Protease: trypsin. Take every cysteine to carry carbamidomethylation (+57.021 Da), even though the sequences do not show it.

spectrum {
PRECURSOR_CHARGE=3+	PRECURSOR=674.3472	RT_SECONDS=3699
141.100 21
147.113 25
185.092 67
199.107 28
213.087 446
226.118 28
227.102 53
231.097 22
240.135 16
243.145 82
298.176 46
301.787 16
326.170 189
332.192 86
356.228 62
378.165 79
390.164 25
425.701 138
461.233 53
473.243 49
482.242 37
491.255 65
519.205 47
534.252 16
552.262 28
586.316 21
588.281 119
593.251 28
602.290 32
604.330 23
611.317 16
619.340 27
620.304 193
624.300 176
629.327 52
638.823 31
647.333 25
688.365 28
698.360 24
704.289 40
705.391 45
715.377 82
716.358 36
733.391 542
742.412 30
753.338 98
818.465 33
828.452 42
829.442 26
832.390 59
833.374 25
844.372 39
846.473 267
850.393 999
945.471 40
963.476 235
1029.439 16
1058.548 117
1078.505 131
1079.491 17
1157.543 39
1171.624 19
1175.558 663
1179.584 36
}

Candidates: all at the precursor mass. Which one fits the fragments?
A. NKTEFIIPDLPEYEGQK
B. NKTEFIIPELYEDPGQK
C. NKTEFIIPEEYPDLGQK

Best fit: A
Matched fragment ions of the b and y series: 19 for A, 10 for B and 10 for C.

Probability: 99%
Marked peaks:
y1 147.113
int. PD-CO 185.092
int. PE-CO 199.107
int. PD 213.087
b2-NH3 226.118
int. PE 227.102
int. TE 231.097
b2 243.145
int. IPD 326.170
y3 332.192
int. TEF 378.165
int. PEY 390.164
y7++ 425.701
y4 461.233
y8++ 482.242
int. PEYE 519.205
int. PDLPE 552.262
b10++ 586.316
y10++ 588.281
b5-H2O 602.290
b5 620.304
y5 624.300
int. PEYEGQ 704.289
a6 705.391
b6-H2O 715.377
b6-NH3 716.358
b6 733.391
y6 753.338
b7-H2O 828.452
b7-NH3 829.442
y7-H2O 832.390
y7-NH3 833.374
b7 846.473
y7 850.393
y8-H2O 945.471
y8 963.476
b9 1058.548
y9 1078.505
y10-H2O 1157.543
b10 1171.624
y10 1175.558